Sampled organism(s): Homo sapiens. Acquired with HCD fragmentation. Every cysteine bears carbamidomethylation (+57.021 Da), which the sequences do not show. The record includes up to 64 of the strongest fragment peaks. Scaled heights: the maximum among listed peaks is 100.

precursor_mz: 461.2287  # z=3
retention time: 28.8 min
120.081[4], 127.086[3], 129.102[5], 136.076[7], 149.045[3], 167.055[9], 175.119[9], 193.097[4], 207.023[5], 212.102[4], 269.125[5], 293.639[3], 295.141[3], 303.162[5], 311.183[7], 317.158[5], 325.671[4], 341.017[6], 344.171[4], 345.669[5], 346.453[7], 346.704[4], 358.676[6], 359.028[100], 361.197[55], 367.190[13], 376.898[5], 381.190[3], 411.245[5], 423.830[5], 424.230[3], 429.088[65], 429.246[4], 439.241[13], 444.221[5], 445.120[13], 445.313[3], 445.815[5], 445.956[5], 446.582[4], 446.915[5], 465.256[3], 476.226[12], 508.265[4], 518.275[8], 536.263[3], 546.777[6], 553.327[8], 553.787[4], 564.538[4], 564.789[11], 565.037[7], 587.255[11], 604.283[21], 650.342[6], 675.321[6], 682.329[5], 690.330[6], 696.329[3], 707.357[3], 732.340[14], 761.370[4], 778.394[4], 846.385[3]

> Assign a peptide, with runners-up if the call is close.
GPRQPNGAQDWR
Confidence: 0.99
Alternatives: n/a

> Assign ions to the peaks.
127.09 is a_2, 175.12 is y_1, 269.13 is internal-PNG, 293.64 is y_4-H2O^2, 311.18 is b_3, 317.16 is b_6-NH3^2, 325.67 is b_6^2, 344.17 is y_2-NH3, 345.67 is b_7-NH3^2, 361.20 is y_2, 381.19 is b_8-NH3^2, 411.25 is a_4, 439.24 is b_4, 476.23 is y_3, 587.26 is y_4-NH3, 604.28 is y_4, 650.34 is b_6, 675.32 is y_5, 690.33 is b_7-NH3, 707.36 is b_7, 732.34 is y_6, 761.37 is b_8-NH3, 778.39 is b_8, 846.39 is y_7

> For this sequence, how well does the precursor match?
Calculation gives m/z 461.2288, hence an error of -0.3 ppm.